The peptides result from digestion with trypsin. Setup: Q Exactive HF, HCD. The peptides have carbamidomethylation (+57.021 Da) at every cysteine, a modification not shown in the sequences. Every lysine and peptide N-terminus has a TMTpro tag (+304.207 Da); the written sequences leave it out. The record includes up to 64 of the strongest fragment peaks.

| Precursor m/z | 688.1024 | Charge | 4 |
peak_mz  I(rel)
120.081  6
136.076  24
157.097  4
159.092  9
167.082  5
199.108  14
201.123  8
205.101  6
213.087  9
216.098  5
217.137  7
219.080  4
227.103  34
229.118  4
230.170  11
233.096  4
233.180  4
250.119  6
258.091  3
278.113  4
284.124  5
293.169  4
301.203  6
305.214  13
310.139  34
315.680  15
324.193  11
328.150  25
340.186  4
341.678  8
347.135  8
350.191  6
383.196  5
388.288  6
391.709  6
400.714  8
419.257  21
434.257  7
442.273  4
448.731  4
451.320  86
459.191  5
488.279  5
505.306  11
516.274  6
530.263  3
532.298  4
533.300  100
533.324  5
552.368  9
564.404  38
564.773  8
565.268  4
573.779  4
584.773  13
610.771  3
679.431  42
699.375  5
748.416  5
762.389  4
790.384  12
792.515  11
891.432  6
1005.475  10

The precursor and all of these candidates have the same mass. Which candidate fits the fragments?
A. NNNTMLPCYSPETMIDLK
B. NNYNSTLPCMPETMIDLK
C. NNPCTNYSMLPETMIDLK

It's C: NNPCTNYSMLPETMIDLK.

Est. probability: 0.99
Labelled peaks: [(136.076, "imm(Y)"), (199.108, "internal-PE-CO"), (201.123, "internal-ID-CO"), (205.101, "internal-TM-CO"), (216.098, "internal-TN"), (219.080, "internal-SM"), (227.103, "internal-PE"), (229.118, "internal-ID"), (233.096, "internal-TM"), (250.119, "internal-NY-CO"), (258.091, "internal-PC"), (278.113, "internal-NY"), (305.214, "cleaved tag"), (310.139, "internal-PET-H2O"), (328.150, "internal-PET"), (340.186, "internal-LPE"), (419.257, "b1"), (451.320, "y1"), (459.191, "internal-PETM"), (505.306, "a2"), (516.274, "b2-NH3"), (533.300, "b2"), (564.404, "y2"), (679.431, "y3"), (762.389, "a4"), (790.384, "b4"), (792.515, "y4"), (891.432, "b5"), (1005.475, "b6")]